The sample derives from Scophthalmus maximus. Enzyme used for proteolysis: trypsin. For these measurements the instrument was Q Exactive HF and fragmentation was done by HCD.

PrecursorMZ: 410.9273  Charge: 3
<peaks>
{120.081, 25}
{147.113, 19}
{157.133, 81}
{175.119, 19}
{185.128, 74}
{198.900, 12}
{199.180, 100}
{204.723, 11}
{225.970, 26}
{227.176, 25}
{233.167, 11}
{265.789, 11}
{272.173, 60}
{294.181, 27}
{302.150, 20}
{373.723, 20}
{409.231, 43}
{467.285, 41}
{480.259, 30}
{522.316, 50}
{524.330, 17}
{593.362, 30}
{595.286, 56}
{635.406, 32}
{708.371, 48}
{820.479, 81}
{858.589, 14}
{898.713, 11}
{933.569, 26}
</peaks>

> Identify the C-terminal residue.
R, arginine.

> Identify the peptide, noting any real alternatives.
IALLGQLLHPR (99%)

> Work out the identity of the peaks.
int(LL-CO) (199.18) | a2 (157.13) | y7 (820.48) | b2 (185.13) | y2 (272.17) | y4 (522.32) | y3 (409.23) | y8++ (467.29) | y5 (635.41) | y8 (933.57) | int(LL) (227.18) | y6-NH3++ (373.72) | y1 (175.12)

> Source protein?
Nucleoporin NDC1 (F2P81_000263, A0A6A4TSR4), residues 636 to 646; number of other genes with the same peptide: 2.

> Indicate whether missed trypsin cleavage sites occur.
No missed cleavages.

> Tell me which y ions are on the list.
y1, y2, y3, y4, y5, y7 and y8.